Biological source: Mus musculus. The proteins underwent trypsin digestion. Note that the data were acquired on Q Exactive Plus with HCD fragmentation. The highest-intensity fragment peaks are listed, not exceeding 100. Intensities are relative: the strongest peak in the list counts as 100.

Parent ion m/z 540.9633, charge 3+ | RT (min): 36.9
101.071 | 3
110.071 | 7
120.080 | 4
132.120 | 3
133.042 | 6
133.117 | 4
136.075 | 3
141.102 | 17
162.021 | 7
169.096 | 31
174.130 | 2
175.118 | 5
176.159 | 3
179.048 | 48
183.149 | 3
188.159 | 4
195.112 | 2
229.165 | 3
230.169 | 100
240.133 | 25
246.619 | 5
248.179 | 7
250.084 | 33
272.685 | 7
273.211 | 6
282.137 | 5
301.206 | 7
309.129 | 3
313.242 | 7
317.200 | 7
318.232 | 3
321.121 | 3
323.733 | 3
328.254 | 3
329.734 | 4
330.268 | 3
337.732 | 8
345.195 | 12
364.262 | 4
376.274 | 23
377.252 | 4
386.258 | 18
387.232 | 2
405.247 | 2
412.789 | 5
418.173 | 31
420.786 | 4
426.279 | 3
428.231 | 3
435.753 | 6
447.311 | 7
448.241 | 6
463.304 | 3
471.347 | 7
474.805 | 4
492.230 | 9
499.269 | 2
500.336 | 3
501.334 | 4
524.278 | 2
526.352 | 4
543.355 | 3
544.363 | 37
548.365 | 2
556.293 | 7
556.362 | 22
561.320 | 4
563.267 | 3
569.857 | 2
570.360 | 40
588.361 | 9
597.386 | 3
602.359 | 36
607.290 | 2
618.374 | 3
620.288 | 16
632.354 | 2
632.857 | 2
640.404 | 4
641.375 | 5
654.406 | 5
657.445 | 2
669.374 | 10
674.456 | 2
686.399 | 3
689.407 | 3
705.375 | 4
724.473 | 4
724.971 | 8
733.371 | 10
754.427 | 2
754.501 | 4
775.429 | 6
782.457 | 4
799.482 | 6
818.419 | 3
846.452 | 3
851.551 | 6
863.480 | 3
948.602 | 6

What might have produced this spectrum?
[TMT6plex]-DM[Oxidation]AGLLK[TMT6plex]PAAC[Carbamidomethyl] (confidence 0.99)

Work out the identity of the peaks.
179.048 (y(1)); 250.084 (y(2)); 321.121 (y(3)); 418.173 (y(4)); 775.429 (y(5)); 345.195 (b(1)); 492.230 (b(2)); 563.267 (b(3)); 620.288 (b(4)); 733.371 (b(5)); 846.452 (b(6)); 602.359 (b(7)^2); 686.399 (b(9)^2); 428.231 (b(2)-CH4SO); 499.269 (b(3)-CH4SO); 556.293 (b(4)-CH4SO); 669.374 (b(5)-CH4SO); 782.457 (b(6)-CH4SO); 317.200 (a(1)); 705.375 (a(5)); 240.133 (internal PAA); 526.352 (internal K[TMT6plex]PA); 597.386 (internal K[TMT6plex]PAA); 133.042 (C(cam) immonium); 230.169 (whole tag)